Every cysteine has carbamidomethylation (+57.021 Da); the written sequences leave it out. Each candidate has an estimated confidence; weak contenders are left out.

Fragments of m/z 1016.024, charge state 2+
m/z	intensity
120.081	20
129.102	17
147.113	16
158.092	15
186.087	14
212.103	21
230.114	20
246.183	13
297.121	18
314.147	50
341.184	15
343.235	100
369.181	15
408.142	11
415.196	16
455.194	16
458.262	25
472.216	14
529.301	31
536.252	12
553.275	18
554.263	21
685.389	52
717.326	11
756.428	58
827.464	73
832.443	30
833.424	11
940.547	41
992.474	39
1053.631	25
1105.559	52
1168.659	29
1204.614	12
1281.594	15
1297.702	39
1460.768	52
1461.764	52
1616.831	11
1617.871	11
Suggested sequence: NAQTGVYEDLLAAGVADPVK, 0.99
Formula: C89H143N23O31; Calculated monoisotopic mass: 2030.0320 Da; Matched intensity: 78%; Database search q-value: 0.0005; Taxon: Mycobacterium tuberculosis; Termini: one end was not made by the enzyme; Order not fixed by the main ion series: N1-A2, G14-V15
Peak labels: 343.235 y3; 827.464 y9; 756.428 y8; 1461.764 y14 13C; 1460.768 y14; 685.389 y7; 314.147 b3; 940.547 y10; 1297.702 y13; 529.301 y5; 1168.659 y12; 458.262 y4; 1053.631 y11; 212.103 internal QT-H2O; 554.263 b6-NH3; 230.114 internal QT; 297.121 b3-NH3; 553.275 b6-H2O; 129.102 y1-H2O; 455.194 b5-NH3; 147.113 y1; 415.196 b4; 158.092 a2; 472.216 b5; 186.087 b2; 246.183 y2; 408.142 internal YED; 717.326 b7-NH3

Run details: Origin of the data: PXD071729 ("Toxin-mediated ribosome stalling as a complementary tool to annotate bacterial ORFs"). This one is from Mycobacterium tuberculosis H37Rv. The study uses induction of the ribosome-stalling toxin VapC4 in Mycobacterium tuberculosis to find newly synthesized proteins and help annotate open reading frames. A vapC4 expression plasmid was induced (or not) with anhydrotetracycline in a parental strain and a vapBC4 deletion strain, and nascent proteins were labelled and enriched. The proteins underwent trypsin digestion. Instrument = Orbitrap Eclipse.